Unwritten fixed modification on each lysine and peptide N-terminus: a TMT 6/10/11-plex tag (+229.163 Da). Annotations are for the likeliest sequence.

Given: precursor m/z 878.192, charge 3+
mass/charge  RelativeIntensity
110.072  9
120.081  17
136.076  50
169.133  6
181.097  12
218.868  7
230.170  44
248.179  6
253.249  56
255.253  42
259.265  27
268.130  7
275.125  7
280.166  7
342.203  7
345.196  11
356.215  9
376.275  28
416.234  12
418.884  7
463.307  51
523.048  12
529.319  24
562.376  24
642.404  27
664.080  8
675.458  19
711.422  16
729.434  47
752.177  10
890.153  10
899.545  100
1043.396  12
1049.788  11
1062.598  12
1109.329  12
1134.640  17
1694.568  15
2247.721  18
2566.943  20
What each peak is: 376.275: y1, 463.307: y2, 562.376: y3, 675.458: y4, 345.196: b1, 416.234: b2, 529.319: b3, 642.404: b4, 729.434: b5, 899.545: b7, 1062.598: b8, 711.422: b5-18, 342.203: int. LDL, 136.076: imm. Y, 230.170: cleaved tag
Hits:
1. DALLSLGYAVSPTVLDLLVSK	0.99
Modifications: only the fixed ones; Elemental formula: C116[13C]8H208N24[15N]2O35; Monoisotopic mass: 2631.5505 Da; Share of listed intensity explained: 57%; Bond coverage: 11 of 20; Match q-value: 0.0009; Measured neutral mass: 2631.554 Da; Residues the ladder does not order: L6-G7, A9-L17

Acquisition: Organism(s): Lathyrus oleraceus subsp. oleraceus. Sample conditions: material: seed protein isolate. The digestion used trypsin. Analysis was carried out on Q Exactive.